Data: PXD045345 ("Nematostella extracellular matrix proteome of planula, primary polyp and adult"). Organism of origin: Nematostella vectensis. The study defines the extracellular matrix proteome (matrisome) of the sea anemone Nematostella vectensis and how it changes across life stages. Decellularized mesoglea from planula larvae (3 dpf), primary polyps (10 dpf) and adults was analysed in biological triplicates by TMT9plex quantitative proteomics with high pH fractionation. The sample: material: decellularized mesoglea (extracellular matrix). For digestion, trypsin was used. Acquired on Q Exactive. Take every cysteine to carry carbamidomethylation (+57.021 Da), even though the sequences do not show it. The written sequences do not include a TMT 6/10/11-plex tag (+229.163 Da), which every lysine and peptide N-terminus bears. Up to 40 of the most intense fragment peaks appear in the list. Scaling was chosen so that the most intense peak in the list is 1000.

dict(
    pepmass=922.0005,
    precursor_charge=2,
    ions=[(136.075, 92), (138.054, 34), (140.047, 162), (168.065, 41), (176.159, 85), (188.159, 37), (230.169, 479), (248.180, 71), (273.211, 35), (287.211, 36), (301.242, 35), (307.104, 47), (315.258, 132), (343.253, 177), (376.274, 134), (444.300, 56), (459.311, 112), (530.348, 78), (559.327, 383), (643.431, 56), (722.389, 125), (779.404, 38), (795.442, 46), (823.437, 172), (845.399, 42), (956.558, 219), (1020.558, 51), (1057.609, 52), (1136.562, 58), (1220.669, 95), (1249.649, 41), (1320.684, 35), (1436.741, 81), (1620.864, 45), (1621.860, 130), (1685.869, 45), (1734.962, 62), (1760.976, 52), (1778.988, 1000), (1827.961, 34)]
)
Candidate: ITDYTPSELAM(ox)K
Certainty: almost certain
Mods: oxidation on M11; Calculated monoisotopic mass: 1841.9850 Da; Matched intensity: 57%; Bond coverage: 9 of 11; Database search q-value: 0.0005; Source protein: Fructose-bisphosphate aldolase (NEMVEDRAFT_v1g244812, A7SF13); Protein's organism: Nematostella vectensis
Peaks accounted for: 136.075 is imm. Y | 230.169 is tag ion | 315.258 is a1 | 343.253 is b1 | 376.274 is y1 | 444.300 is b2 | 459.311 is y2-CH4SO | 530.348 is y3-CH4SO | 559.327 is b3 | 643.431 is y4-CH4SO | 722.389 is b4 | 795.442 is a5 | 823.437 is b5 | 956.558 is y7-CH4SO | 1020.558 is y7 | 1057.609 is y8-CH4SO | 1136.562 is b8 | 1220.669 is y9-CH4SO | 1249.649 is b9 | 1320.684 is b10 | 1436.741 is y11-CH4SO